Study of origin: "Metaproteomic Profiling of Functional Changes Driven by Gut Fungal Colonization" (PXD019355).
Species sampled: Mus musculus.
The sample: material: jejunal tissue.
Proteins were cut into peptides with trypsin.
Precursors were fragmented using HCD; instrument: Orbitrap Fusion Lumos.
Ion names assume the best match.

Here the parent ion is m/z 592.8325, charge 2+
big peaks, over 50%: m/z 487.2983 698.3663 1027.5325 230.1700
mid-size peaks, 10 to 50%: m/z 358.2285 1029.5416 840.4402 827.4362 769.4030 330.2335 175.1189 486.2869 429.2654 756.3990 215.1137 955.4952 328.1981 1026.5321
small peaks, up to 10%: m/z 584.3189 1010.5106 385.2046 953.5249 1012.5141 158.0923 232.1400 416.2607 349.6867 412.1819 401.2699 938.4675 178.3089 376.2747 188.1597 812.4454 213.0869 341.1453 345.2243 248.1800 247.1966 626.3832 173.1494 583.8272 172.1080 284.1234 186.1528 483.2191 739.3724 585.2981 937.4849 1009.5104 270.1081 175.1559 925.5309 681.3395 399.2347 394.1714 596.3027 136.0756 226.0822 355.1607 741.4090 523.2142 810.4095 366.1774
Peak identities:
| m/z | ion |
|---|---|
| 158.0923 | y1-NH3+ |
| 175.1189 | y1+ |
| 213.0869 | int PD |
| 215.1137 | y2-NH3+ |
| 230.1700 | whole tag |
| 232.1400 | y2+ |
| 270.1081 | int GPD |
| 284.1234 | int PDA |
| 328.1981 | y3-NH3+ |
| 330.2335 | a1+ |
| 341.1453 | int AGPD |
| 345.2243 | y3+ |
| 355.1607 | int PDAA |
| 358.2285 | b1+ |
| 399.2347 | y4-NH3+ |
| 401.2699 | a2+ |
| 416.2607 | y4+ |
| 429.2654 | b2+ |
| 486.2869 | b3+ |
| 487.2983 | y5+ |
| 583.8272 | precursor-H2O++ |
| 584.3189 | precursor-NH3++ |
| 585.2981 | y6-NH3+ |
| 681.3395 | b5-NH3+ |
| 698.3663 | b5+ |
| 739.3724 | y8-NH3+ |
| 741.4090 | a6+ |
| 756.3990 | y8+ |
| 769.4030 | b6+ |
| 810.4095 | y9-NH3+ |
| 812.4454 | a7+ |
| 827.4362 | y9+ |
| 840.4402 | b7+ |
| 925.5309 | a8+ |
| 953.5249 | b8+ |
Top candidate: (+229.16)-QAGPDAALGR - 0.99
Modifications: a TMT 6/10/11-plex tag on the N-terminus; Elemental formula: C47[13C]4H86N15[15N]O16; Precursor error: -0.7 ppm; Bonds covered: 8 of 9; Source protein: 3'(2'),5'-bisphosphate nucleotidase 1 (Bpnt1, Q9Z0S1); Protein positions: 158-167; Measured neutral mass: 1183.650 Da; Cleavage: one end was not made by the enzyme; Order not shown by the fragments: P4-D5